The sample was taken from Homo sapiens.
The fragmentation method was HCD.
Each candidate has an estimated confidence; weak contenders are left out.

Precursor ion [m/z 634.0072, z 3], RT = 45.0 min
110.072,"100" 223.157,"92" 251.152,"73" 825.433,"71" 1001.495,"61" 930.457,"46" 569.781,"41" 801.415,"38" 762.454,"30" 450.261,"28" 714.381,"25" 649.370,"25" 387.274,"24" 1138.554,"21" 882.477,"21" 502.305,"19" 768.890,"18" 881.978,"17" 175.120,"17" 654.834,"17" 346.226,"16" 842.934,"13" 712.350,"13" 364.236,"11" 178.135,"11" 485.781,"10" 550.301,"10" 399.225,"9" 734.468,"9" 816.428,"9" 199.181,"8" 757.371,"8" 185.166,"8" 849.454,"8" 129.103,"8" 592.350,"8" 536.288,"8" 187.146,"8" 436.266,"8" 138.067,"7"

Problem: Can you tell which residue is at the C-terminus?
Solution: Arginine (R)

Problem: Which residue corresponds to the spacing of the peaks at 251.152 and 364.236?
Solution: The separation is 113.084, consistent with leucine or isoleucine (L/I) at residue mass 113.084.

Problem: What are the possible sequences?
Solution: HIIIDGLHAESPDDLVR
Probability: 99%

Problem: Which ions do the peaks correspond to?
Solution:
ion	m/z
imm(H)	110.07
y1	175.12
a2	223.16
b2	251.15
b3-H2O	346.23
b3	364.24
y3	387.27
int. IIDG	399.23
b8^2	450.26
b9^2	485.78
y4	502.31
b10^2	550.30
y10^2	569.78
b5	592.35
b6	649.37
y12^2	654.83
y13^2	712.35
y6	714.38
b14^2	757.37
b7	762.45
y14^2	768.89
y7	801.42
y15-H2O^2	816.43
y15^2	825.43
y16^2	881.98
y16^2 isotope	882.48
y8	930.46
y9	1001.50
y10	1138.55